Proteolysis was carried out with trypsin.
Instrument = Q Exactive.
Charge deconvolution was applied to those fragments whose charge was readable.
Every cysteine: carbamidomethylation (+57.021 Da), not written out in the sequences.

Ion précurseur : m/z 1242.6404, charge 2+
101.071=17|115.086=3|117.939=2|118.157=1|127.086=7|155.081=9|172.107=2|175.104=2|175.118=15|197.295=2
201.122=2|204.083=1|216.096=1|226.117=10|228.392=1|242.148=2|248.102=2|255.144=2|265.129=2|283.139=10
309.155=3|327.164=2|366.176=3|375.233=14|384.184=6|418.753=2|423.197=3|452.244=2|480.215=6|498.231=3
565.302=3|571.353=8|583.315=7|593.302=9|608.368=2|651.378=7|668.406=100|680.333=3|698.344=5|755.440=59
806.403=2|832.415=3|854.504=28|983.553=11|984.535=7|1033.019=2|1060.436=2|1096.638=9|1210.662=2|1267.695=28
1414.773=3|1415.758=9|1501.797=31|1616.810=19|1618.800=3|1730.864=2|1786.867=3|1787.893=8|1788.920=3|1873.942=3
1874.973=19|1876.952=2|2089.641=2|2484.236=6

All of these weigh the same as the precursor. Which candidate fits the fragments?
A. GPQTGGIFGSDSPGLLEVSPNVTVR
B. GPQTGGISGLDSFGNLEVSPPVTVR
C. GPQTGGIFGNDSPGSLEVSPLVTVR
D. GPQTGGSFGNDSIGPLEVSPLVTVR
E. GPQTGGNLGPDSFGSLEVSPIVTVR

B, which is GPQTGGISGLDSFGNLEVSPPVTVR. Matched b and y ion counts: 7 for A, 19 for B, 7 for C, 6 for D and 6 for E.

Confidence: confident
Fragment annotation: imm Q (101.071), a(2) (127.086), b(2) (155.081), y(1) (175.118), int IS (201.122), int TGG (216.096), int PQ (226.117), a(3) (255.144), b(3)-H2O (265.129), b(3) (283.139), int PQT-H2O (309.155), int PQT (327.164), b(4)-H2O (366.176), y(3) (375.233), b(4) (384.184), b(5)-H2O (423.197), b(6)-H2O (480.215), b(6) (498.231), y(5) (571.353), b(7)-H2O (593.302), y(6)-NH3 (651.378), y(6) (668.406), b(8)-H2O (680.333), b(8) (698.344), y(7) (755.440), y(8) (854.504), y(9) (983.553), y(10) (1096.638), y(11) (1210.662), y(12) (1267.695), y(13) (1414.773), y(14) (1501.797), y(15) (1616.810), y(18) (1873.942)